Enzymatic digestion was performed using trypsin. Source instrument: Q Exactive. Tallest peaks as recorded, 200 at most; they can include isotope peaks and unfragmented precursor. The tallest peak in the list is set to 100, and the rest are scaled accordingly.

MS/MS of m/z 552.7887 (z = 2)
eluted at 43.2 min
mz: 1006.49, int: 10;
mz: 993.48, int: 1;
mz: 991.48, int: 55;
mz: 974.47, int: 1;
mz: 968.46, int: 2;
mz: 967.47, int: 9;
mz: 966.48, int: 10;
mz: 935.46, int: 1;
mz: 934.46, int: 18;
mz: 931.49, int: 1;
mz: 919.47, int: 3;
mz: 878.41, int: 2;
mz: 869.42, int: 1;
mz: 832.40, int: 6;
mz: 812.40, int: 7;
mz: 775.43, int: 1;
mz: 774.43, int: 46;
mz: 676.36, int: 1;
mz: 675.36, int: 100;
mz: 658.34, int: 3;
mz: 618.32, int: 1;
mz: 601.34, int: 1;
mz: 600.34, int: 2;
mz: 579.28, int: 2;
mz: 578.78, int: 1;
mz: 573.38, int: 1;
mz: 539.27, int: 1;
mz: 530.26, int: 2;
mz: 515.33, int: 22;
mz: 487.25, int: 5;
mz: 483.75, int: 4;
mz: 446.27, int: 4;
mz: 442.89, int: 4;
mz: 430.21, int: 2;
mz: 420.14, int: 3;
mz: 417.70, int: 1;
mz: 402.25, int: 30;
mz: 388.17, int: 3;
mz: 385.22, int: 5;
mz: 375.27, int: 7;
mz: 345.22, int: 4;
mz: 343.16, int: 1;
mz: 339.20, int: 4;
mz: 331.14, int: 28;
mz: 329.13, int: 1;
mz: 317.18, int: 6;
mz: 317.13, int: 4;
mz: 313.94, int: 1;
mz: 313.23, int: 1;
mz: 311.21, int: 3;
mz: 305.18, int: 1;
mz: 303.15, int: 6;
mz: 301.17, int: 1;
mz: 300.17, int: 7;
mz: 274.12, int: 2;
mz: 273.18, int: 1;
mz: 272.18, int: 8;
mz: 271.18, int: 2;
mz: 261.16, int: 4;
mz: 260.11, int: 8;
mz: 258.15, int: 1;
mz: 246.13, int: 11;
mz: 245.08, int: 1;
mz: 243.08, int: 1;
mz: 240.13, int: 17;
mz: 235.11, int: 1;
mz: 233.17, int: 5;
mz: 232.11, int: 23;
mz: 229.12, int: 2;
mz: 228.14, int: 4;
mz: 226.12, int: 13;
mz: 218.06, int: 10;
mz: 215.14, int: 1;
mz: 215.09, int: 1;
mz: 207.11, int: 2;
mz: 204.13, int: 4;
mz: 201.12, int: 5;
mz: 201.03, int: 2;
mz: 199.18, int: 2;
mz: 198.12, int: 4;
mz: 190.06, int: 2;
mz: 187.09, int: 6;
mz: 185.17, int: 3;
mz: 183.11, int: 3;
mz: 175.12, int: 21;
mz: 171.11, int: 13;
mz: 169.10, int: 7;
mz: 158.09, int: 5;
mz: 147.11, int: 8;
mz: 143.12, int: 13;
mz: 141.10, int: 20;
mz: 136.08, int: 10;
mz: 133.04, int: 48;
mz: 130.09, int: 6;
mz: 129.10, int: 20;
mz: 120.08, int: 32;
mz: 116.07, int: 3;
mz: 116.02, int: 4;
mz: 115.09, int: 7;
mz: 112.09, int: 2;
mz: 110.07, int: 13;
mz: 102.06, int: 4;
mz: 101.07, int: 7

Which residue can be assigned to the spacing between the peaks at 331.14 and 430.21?
Measured gap 99.07 versus residue mass 99.07: a match to valine (V).

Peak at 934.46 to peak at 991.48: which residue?
For a gap of 57.02, the match is glycine (G), with residue mass 57.02.

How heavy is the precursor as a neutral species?
Multiplying (m/z − 1.00728) by 2 gives a neutral mass of 1103.563 Da.

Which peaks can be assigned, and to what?
y1 +R = 175.12; y3 +GI = 345.22; y4 +G = 402.25; y5 +I = 515.33; y6 +C[+57.0215] = 675.36; y7 +V = 774.43; y8 +C[+57.0215] = 934.46; y9 +G = 991.48; b2 +LG = 171.11; b3 +C[+57.0215] = 331.14; b4 +V = 430.21; y1-NH3 = 158.09; y2-NH3 = 271.18; y4-NH3 = 385.22; y6-NH3 = 658.34; a2 = 143.12; a3 = 303.15; internal GC[+57.0215]-CO = 190.06; internal GC[+57.0215] = 218.06; internal IGG = 228.14; internal C[+57.0215]V-CO = 232.11; internal C[+57.0215]I-CO = 246.13; internal C[+57.0215]V = 260.11; internal C[+57.0215]I = 274.12; internal GC[+57.0215]V = 317.13; internal C[+57.0215]IGG = 388.17; internal C[+57.0215]VC[+57.0215] = 420.14; Imm-R-NH3 = 112.09; Imm-C(cam) = 133.04; y6+i = 676.36; y7+i = 775.43; y8+i = 935.46

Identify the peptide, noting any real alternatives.
LGC[+57.0215]VC[+57.0215]IGGIR
How sure: 0.99

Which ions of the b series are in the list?
b2, b3 and b4.